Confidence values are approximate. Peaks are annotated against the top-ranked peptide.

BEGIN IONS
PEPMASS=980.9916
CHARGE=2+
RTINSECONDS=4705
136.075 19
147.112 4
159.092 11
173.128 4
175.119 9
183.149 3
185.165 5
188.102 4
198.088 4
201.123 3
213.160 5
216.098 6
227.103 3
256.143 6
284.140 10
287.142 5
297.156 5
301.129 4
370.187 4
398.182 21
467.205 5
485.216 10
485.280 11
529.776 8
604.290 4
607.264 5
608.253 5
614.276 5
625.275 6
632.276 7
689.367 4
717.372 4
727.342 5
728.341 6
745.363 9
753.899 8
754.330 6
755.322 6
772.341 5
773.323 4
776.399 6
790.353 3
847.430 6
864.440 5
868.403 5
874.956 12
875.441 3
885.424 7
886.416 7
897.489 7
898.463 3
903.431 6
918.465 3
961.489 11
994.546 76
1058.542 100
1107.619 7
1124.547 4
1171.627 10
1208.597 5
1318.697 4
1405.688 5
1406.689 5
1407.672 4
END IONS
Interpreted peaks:
159.092  imm W
175.119  y1
398.182  int PWN
485.216  int PWNS
529.776  y10^2
625.275  b6-H2O
745.363  int PWNSFL
772.341  b7-H2O
773.323  b7-NH3
790.353  b7
864.440  y8
875.441  a8
885.424  b8-H2O
886.416  b8-NH3
897.489  y9-CH4SO
903.431  b8
961.489  y9
994.546  y10-CH4SO
1058.542  y10
1171.627  y11
1318.697  y12
Suggested sequence: SAPWNSFLPPPPPM[+15.9949]PGPR - 90%
PTMs: oxidation on M14
Monoisotopic mass: 1959.9665 Da
Mass error: +1.1 ppm
Explained intensity: 57%
Bond coverage: 6 of 17
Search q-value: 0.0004
Protein: Survival motor neuron protein (SMN1, Q16637)
Precursor neutral mass: 1959.969 Da

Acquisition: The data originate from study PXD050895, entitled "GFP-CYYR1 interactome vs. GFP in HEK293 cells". organism=Homo sapiens. GFP-Trap pull-down from transfected HEK293 lysates, on-bead trypsin/LysC digestion, C18 StageTip desalting; nanoLC (50 cm C18, 91 min gradient) on Q Exactive HF-X, data-dependent top-20 HCD, label-free quantification. The sample: strain: HEK293; material: cell lysate; extract: GFP-Trap affinity pull-down. The digestion used trypsin. Run on Q Exactive HF-X, fragmented with HCD.